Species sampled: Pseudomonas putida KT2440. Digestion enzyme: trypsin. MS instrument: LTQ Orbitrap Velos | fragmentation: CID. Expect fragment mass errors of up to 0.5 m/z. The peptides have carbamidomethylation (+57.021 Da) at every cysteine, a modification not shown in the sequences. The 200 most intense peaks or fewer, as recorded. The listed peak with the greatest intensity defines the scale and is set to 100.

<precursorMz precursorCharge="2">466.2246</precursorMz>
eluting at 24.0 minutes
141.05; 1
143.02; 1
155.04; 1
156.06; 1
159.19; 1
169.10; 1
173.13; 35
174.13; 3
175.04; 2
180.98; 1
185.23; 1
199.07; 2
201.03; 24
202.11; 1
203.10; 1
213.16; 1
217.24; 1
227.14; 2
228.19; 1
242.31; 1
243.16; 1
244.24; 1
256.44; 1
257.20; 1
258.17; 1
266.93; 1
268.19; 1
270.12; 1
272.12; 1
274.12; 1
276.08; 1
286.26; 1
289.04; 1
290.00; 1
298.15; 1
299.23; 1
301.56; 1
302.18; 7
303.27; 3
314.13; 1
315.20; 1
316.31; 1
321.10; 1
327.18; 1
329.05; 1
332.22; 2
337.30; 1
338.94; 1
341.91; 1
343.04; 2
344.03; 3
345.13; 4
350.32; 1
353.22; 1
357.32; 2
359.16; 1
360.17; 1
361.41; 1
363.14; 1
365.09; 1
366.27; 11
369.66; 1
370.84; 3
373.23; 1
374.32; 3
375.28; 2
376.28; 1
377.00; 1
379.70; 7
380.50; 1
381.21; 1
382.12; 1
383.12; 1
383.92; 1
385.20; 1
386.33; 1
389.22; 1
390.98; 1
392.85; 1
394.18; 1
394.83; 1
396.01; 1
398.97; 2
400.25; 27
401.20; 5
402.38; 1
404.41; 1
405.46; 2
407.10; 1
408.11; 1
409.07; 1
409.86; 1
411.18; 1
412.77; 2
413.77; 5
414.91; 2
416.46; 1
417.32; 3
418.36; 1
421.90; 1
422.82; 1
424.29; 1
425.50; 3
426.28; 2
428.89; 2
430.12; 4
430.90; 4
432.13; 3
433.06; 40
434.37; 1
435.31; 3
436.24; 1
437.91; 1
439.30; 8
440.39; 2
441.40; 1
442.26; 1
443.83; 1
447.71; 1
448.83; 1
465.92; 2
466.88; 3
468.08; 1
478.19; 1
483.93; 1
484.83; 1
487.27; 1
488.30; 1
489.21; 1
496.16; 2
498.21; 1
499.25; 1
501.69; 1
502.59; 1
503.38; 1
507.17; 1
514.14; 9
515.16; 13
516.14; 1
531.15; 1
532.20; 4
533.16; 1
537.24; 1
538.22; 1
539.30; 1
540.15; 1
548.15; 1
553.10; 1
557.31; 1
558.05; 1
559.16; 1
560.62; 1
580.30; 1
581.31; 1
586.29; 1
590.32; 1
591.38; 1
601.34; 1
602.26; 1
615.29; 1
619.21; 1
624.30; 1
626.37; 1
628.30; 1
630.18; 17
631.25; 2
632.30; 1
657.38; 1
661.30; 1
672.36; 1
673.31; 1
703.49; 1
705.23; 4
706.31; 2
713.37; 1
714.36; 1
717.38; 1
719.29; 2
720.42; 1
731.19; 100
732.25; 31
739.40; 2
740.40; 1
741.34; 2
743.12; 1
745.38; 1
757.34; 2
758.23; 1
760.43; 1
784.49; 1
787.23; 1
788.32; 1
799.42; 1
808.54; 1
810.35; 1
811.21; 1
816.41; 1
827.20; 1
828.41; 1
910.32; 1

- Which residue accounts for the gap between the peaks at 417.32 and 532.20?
  The difference is 114.88, which corresponds to aspartate (D), residue mass 115.03.

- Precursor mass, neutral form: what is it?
  Neutral mass: 930.435 Da; formula: (m/z − 1.00728) × 2.

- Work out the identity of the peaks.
  400.25,y3
515.16,y4
630.18,y5
731.19,y6
366.27,y6^2
201.03,b2
302.18,b3
417.32,b4
532.20,b5
757.34,b7
514.14,b5-18
739.40,b7-18
173.13,a2
401.20,y3+i
516.14,y4+i
533.16,b5+i
631.25,y5+i
732.25,y6+i
740.40,b7-18+i
758.23,b7+i

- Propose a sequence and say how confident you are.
  SITDDPQR
ID confidence: 0.99

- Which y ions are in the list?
  y3, y4, y5 and y6.

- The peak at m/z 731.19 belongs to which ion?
  The signal at m/z 731.19 corresponds to y6, namely the last 6 residues (TDDPQR), charge 1+.